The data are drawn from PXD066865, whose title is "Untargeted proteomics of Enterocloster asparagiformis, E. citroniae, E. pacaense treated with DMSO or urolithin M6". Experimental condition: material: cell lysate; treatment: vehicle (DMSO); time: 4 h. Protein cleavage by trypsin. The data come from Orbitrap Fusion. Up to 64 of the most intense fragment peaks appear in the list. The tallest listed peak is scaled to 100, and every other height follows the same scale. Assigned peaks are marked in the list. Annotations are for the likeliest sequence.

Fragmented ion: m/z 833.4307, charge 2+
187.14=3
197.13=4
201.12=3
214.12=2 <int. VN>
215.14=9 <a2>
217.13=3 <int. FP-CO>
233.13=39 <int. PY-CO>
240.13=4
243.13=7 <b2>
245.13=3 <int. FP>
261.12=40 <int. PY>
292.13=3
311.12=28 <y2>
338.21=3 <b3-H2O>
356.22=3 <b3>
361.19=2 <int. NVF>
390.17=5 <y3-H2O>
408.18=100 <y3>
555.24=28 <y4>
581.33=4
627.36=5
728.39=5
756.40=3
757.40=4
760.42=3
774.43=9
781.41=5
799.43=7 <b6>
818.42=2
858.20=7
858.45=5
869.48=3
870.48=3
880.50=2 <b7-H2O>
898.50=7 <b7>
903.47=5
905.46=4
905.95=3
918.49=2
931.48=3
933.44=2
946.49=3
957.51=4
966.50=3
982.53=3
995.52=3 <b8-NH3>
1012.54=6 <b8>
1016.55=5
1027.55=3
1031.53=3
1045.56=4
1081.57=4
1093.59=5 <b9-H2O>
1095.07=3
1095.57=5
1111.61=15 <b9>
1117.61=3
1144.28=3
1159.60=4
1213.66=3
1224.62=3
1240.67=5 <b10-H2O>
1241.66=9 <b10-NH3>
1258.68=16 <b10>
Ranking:
#1 ELLEKWVNVFPYE	0.99
Chemical formula: C81H116N16O22
Theoretical neutral mass: 1664.8450 Da
Precursor mass error: +1.1 ppm
Share of listed intensity explained: 70%
Bonds covered: 8 of 12
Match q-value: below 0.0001
Source protein: Aminoglycoside phosphotransferase domain-containing protein (CLOSTASPAR_00705, C0CUL3)
Residues: 237-249
Precursor neutral mass: 1664.847 Da